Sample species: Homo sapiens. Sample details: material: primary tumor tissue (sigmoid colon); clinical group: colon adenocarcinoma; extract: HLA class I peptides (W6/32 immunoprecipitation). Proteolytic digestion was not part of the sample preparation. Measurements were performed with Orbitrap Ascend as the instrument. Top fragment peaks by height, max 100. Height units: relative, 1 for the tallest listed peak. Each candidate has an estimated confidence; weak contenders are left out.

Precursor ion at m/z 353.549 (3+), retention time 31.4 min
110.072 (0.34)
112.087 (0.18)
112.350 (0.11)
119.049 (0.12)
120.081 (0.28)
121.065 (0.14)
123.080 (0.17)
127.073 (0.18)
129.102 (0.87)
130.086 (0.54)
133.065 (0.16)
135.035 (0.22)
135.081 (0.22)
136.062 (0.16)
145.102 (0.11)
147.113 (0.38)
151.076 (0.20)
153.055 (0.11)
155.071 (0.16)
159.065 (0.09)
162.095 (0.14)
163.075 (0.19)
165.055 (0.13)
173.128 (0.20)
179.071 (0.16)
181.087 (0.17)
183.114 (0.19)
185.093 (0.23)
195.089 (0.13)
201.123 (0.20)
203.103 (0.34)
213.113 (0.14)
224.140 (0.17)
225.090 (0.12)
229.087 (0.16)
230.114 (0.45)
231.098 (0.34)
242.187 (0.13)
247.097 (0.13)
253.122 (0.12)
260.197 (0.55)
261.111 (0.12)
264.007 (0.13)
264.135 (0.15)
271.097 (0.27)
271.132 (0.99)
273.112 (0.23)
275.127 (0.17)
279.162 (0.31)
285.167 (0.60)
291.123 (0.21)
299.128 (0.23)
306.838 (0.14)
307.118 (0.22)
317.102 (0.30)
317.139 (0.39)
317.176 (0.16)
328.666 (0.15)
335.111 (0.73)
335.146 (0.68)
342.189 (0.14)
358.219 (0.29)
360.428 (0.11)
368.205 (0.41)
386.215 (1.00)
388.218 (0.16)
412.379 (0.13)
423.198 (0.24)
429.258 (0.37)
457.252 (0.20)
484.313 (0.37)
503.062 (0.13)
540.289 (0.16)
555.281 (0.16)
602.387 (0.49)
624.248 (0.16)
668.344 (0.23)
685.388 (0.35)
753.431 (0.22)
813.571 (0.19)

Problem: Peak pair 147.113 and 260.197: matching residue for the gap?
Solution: The interval measures 113.084 and matches leucine or isoleucine (L/I), residue mass 113.084.

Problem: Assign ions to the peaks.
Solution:
147.113: y1 +K
260.197: y2 +L
602.387: y5 +TQL
285.167: b2 +RQ
386.215: b3 +T
457.252: b4 +A
129.102: y1-H2O
130.086: y1-NH3
242.187: y2-H2O
484.313: y4-NH3
368.205: b3-H2O
540.289: b5-H2O
668.344: b6-H2O
358.219: a3
429.258: a4
112.087: immonium R-NH3

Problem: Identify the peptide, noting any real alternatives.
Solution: RQTATQLLK
Assignment confidence: very strong

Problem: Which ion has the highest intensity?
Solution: m/z 386.215: b3, the first 3 residues (RQT), charge 1+.

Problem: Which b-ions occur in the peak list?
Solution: b2, b3 and b4.

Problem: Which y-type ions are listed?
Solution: y1, y2 and y5.